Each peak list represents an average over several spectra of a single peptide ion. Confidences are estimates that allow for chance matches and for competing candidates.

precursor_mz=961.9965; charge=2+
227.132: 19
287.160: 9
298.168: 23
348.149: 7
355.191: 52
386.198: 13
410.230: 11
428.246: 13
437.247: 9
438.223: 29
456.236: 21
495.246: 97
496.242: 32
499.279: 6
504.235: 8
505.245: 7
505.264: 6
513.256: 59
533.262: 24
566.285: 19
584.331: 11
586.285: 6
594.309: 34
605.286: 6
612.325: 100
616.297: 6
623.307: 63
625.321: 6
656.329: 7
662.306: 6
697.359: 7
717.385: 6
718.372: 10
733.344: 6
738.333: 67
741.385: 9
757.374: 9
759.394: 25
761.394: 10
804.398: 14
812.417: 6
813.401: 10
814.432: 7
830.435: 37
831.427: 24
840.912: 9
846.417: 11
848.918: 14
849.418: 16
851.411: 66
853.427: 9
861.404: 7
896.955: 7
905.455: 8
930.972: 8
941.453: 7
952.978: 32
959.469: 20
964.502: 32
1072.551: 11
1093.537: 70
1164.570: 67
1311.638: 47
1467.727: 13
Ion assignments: 437.25 (y3 +VYR), 566.29 (y4 +E), 623.31 (y5 +G), 738.33 (y6 +D), 851.41 (y7 +L), 964.50 (y8 +I), 1093.54 (y9 +E), 1164.57 (y10 +A), 1311.64 (y11 +F), 656.33 (y11^2), 1467.73 (y13 +GV), 813.40 (y15^2 +GT), 848.92 (y16^2 +A), 905.46 (y17^2 +L), 227.13 (b2 +[Acetyl]-AL), 298.17 (b3 +A), 355.19 (b4 +G), 456.24 (b5 +T), 513.26 (b6 +G), 612.33 (b7 +V), 759.39 (b8 +F), 830.44 (b9 +A), 959.47 (b10 +E), 1072.55 (b11 +I), 605.29 (y5-H2O), 804.40 (y15-H2O^2), 896.96 (y17-NH3^2), 438.22 (b5-H2O), 495.25 (b6-H2O), 594.31 (b7-H2O), 741.39 (b8-H2O), 812.42 (b9-H2O), 941.45 (b10-H2O), 428.25 (a5), 584.33 (a7), 952.98 (precursor-H2O^2), 348.15 (int(FAE)), 496.24 (b6-H2O M+1), 831.43 (b9 M+1), 849.42 (y16^2 M+1)
Best match: [Acetyl]-ALAGTGVFAEILDGEVYR - 99%
PTMs: acetylation on the N-terminus
Formula: C87H135N21O28
Bonds covered: 15 of 17
Protein match: NADP-dependent glyceraldehyde-3-phosphate dehydrogenase (GPN1, Q43272)
Location: 2-19
Organism: Zea mays
Residues whose order the peaks leave open: V16-R18

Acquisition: Species of origin: Zea mays. Frag. method: CID.